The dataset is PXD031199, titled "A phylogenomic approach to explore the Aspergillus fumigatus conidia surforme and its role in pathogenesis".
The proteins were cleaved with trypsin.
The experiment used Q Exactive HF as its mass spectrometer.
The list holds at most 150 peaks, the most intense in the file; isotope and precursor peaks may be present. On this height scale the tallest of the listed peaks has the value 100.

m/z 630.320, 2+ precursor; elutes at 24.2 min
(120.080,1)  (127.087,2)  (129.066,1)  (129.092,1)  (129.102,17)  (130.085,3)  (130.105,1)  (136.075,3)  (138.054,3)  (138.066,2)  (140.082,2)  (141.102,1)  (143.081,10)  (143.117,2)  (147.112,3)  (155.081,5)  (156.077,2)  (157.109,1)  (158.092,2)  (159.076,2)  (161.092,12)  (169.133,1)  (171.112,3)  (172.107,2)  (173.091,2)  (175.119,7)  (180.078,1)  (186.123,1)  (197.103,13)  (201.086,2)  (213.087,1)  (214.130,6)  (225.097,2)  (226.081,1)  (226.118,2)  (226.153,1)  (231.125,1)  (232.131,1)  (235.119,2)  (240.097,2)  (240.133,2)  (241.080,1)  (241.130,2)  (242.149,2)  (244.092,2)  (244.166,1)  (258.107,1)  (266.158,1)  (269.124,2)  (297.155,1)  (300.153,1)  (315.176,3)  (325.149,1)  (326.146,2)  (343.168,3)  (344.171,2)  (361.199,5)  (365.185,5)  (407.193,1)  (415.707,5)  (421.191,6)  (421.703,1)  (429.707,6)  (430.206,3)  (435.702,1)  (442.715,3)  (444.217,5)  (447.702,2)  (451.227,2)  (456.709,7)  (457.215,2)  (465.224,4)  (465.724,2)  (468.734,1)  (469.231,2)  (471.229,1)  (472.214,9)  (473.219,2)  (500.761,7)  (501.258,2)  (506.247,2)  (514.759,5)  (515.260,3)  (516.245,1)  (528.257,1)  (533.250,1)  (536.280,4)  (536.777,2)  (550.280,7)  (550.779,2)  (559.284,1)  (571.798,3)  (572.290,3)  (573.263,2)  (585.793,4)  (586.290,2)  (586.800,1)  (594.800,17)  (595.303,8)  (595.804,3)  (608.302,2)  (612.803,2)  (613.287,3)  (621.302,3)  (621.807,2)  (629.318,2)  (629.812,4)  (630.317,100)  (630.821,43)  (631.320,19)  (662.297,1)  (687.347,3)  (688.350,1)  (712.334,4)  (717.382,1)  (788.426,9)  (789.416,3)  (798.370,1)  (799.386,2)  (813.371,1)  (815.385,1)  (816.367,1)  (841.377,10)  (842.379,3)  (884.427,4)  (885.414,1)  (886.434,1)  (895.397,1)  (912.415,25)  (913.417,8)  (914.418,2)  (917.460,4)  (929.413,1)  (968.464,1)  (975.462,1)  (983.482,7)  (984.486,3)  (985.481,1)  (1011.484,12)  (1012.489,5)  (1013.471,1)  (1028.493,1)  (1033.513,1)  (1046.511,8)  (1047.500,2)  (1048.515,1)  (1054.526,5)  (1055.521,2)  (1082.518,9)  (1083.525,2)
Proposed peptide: GREETREAVAAA
Reliability: very high, 99%
Calculated mass: 1258.6266 Da
Share of listed intensity explained: 62%
Backbone bonds with an ion: 10 of 11
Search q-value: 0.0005
Neutral mass: 1258.625 Da
Order taken from the database: G1-R2
Labelled peaks: y(2)-H2O (143.081), AV-CO internal (143.117), y(2) (161.092), AV internal (171.112), EA-CO internal (173.091), b(2)-NH3 (197.103), EA internal (201.086), b(2) (214.130), y(3) (232.131), AVA internal (242.149), EAV internal (300.153), a(3) (315.176), b(3)-NH3 (326.146), b(3) (343.168), b(6)++ (365.185), b(7)-NH3++ (421.191), b(7)++ (429.707), b(7)++ isotope (430.206), a(4) (444.217), b(8)-NH3++ (456.709), b(8)-NH3++ isotope (457.215), b(8)++ (465.224), b(8)++ isotope (465.724), b(4) (472.214), b(4) isotope (473.219), b(9)-NH3++ (506.247), b(9)++ (514.759), b(9)++ isotope (515.260), b(10)++ (550.280), b(10)++ isotope (550.779), b(5) (573.263), b(11)++ (585.793), b(11)++ isotope (586.290), parent++ (630.317), parent++ isotope (630.821), parent++ 2nd isotope (631.320), b(6)-NH3 (712.334), y(8) (788.426), b(7)-NH3 (841.377), b(7)-NH3 isotope (842.379), b(8)-NH3 (912.415), b(8)-NH3 isotope (913.417), b(8)-NH3 2nd isotope (914.418), y(9) (917.460), b(9)-NH3 (1011.484), b(9)-NH3 isotope (1012.489), y(10) (1046.511), b(10)-NH3 (1082.518), b(10)-NH3 isotope (1083.525)